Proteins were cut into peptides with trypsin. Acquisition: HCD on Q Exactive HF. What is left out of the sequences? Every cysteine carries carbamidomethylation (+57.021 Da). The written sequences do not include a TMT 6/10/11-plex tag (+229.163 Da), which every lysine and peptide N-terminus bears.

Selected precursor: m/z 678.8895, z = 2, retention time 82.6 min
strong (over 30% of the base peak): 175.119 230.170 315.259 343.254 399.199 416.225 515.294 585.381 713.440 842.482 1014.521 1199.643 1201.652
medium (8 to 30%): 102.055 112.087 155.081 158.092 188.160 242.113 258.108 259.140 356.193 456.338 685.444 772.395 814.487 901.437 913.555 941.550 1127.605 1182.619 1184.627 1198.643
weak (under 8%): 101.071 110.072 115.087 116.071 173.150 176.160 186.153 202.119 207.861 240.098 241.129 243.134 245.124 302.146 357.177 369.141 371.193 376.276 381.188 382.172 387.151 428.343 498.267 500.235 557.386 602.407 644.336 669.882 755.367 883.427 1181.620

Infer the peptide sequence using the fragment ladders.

Precursor m/z 678.8895, charge 2+, neutral mass 1355.764 Da.

y series, C-terminal residue first, counted from water plus a proton (19.018):
y1 175.119: +156.101 = R
y 416.225: +241.106 = a gap, not read here
y 515.294: +99.069 = V
y 644.336: +129.042 = E
y 772.395: +128.059 = Q
y 901.437: +129.042 = E
y 1014.521: +113.084 = L/I
Intact peptide (MH+) less the final y ion: 342.25 = L/I with the terminal +229.16

Here is the b series, read from the N-terminus and starting from a proton (1.007):
b1 343.254: +342.247 = L/I with the terminal +229.16
b2 456.338: +113.084 = L/I
b3 585.381: +129.043 = E
b4 713.440: +128.059 = Q
b5 842.482: +129.042 = E
b6 941.550: +99.068 = V

So far the sequence reads LLEQEV(241.106 Da)R, with masses in place of the unread parts. L stands for leucine or isoleucine, which have the same mass.

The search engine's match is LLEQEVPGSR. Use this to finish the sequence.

- PGS: calculated 241.106, observed 241.106
Its calculated mass is 1355.761 Da, and the precursor gives 1355.764.

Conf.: almost certain
Marked peaks: Q immonium (101.071), E immonium (102.055), R-NH3 immonium (112.087), internal PG (155.081), y1-NH3 (158.092), y1 (175.119), tag ion (230.170), internal EQ-H2O (240.098), internal PGS (242.113), internal LE (243.134), y2-NH3 (245.124), internal EQ (258.108), y3-NH3 (302.146), a1 (315.259), b1 (343.254), internal QEV (357.177), internal EQE-H2O (369.141), internal LEQ (371.193), internal EQE (387.151), y4-NH3 (399.199), y4 (416.225), a2 (428.343), b2 (456.338), y5-NH3 (498.267), internal LEQE (500.235), y5 (515.294), a3 (557.386), b3 (585.381), y6 (644.336), precursor-H2O 2+ (669.882), a4 (685.444), b4 (713.440), y7-NH3 (755.367), y7 (772.395), a5 (814.487), b5 (842.482), y8-H2O (883.427), y8 (901.437), a6 (913.555), b6 (941.550), y9 (1014.521)